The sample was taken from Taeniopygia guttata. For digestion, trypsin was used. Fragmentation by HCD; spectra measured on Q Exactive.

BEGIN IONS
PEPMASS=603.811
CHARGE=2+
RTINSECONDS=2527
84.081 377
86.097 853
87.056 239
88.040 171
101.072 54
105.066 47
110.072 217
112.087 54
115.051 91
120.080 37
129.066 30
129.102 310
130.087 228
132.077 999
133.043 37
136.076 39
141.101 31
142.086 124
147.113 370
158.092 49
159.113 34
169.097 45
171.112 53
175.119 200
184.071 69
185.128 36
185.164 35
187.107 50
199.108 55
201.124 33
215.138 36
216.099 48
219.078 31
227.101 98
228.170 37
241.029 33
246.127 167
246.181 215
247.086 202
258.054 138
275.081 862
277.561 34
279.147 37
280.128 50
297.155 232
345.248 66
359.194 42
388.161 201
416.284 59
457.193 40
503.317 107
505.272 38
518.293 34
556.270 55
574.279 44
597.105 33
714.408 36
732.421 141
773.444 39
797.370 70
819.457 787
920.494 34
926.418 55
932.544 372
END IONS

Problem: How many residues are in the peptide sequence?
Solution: Residue count: 11.

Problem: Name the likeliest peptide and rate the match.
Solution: NC[Carbamidomethyl]ISQTSAVVK
Chance of being right: 99%

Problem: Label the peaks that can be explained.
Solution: imm(K-NH3) 84.081; imm(L/I) 86.097; a1 87.056; imm(Q) 101.072; y1-H2O 129.102; y1-NH3 130.087; imm(C(cam)) 133.043; y1 147.113; int(AV) 171.112; int(IS) 201.124; int(SQ) 216.099; y2-H2O 228.170; y2 246.181; a2 247.086; b2-NH3 258.054; b2 275.081; y3 345.248; int(TSAV) 359.194; b3 388.161; y4 416.284; b4-H2O 457.193; y5 503.317; y7-H2O 714.408; y7 732.421; y8 819.457; y9 932.544